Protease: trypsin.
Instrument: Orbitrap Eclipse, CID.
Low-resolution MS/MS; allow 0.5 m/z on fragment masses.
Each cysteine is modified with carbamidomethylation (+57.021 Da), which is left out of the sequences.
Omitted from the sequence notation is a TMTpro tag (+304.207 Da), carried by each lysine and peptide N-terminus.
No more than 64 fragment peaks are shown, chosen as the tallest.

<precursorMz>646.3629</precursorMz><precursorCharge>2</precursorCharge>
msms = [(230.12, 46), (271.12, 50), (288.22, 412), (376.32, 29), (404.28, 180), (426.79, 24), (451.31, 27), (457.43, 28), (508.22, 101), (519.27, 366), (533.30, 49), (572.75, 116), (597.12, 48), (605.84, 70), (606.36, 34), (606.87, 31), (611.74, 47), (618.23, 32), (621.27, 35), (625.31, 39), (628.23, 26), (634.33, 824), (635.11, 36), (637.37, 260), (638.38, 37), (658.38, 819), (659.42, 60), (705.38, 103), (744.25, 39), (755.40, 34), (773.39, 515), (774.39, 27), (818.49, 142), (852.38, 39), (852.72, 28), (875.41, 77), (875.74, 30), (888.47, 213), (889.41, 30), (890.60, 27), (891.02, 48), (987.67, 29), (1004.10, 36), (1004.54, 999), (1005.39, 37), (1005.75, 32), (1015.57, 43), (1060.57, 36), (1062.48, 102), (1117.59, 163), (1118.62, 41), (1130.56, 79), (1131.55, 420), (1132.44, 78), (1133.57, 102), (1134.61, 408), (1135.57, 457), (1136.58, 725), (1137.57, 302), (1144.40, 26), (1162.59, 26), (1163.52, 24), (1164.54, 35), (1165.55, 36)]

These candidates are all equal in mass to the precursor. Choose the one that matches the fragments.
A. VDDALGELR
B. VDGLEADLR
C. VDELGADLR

A. Matched b and y fragment ions: 12 for A, 9 for B and 9 for C.

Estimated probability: 99%
Peak assignments: 288.22 = y2 | 658.38 = y6 | 773.39 = y7 | 888.47 = y8 | 404.28 = b1 | 519.27 = b2 | 634.33 = b3 | 705.38 = b4 | 818.49 = b5 | 875.41 = b6 | 1004.54 = b7 | 1117.59 = b8 | 271.12 = y2-17 | 755.40 = y7-18 | 376.32 = a1 | 606.36 = a3 | 637.37 = prec-18^2 | 659.42 = y6 M+1 | 774.39 = y7 M+1 | 889.41 = y8 M+1 | 1005.39 = b7 M+1 | 1118.62 = b8 M+1